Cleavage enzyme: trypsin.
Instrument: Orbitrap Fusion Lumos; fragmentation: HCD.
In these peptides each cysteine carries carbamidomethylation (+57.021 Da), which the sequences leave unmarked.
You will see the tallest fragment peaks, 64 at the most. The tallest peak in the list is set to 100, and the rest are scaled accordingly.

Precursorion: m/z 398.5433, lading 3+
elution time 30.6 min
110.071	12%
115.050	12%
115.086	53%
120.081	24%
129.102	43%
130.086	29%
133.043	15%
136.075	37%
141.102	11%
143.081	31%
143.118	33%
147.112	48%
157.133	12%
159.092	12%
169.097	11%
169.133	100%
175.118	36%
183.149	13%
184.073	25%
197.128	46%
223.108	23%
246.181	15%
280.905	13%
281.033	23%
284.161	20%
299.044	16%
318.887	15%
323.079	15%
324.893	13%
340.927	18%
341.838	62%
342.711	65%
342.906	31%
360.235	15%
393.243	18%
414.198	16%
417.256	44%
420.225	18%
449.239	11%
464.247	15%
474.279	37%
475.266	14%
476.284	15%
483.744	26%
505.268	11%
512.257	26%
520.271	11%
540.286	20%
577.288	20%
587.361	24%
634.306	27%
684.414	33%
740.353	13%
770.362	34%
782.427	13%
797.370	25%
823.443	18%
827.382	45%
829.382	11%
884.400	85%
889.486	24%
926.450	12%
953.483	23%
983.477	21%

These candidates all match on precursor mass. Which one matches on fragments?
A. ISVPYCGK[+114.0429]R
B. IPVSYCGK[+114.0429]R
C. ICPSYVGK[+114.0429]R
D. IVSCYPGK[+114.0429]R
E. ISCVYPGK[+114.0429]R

B: IPVSYCGK[+114.0429]R.

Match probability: 0.99
Annotation:
133.04 → Imm-C(cam)
136.08 → Imm-Y
175.12 → y1
183.15 → a2
417.26 → y2
474.28 → y3
634.31 → y4
797.37 → y5
884.40 → y6
983.48 → y7